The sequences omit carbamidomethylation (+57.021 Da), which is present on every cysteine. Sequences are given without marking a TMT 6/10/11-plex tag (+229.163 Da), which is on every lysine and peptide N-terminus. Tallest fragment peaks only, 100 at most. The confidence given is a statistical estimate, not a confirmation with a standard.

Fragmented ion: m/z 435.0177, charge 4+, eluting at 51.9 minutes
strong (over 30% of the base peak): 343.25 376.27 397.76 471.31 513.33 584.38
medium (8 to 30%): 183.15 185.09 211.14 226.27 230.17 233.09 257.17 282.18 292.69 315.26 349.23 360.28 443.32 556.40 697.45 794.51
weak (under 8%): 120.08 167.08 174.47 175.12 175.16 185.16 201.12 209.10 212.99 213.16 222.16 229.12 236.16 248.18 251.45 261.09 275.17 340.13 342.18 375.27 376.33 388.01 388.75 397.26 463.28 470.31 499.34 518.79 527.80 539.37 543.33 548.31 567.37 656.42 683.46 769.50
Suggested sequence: LQIVEMPLAHK [99%]
Mods: only the fixed ones
Formula: C74[13C]8H139N17[15N]2O19S
Monoisotopic mass: 1736.0424 Da
Precursor error: -0.4 ppm
Intensity explained: 74%
Backbone bonds with an ion: 9 of 10
Protein match: Serpin H1 (SERPINH1, P50454)
Location: 253-263
Peak assignments:
376.27 → y1
513.33 → y2
257.17 → y2^2+
292.69 → y3^2+
697.45 → y4
349.23 → y4^2+
794.51 → y5
397.76 → y5^2+
463.28 → y6^2+
527.80 → y7^2+
343.25 → b1
471.31 → b2
683.46 → b4
518.79 → y7-H2O^2+
567.37 → b3-NH3
315.26 → a1
443.32 → a2
556.40 → a3
183.15 → int PL-CO
185.16 → int IV-CO
201.12 → int VE-CO
209.10 → int AH
211.14 → int PL
213.16 → int IV
229.12 → int VE
233.09 → int EM-CO
261.09 → int EM
282.18 → int PLA
342.18 → int MPL
230.17 → tag ion

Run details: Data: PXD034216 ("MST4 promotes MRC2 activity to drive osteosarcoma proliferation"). The sample material stems from Homo sapiens. The sample: strain: SaOS-2; material: osteosarcoma cells; tmt mix: MST4 overexpression and empty vector control, three replicates each. The proteins had been digested by trypsin. Which instrument and fragmentation? Orbitrap Fusion and HCD.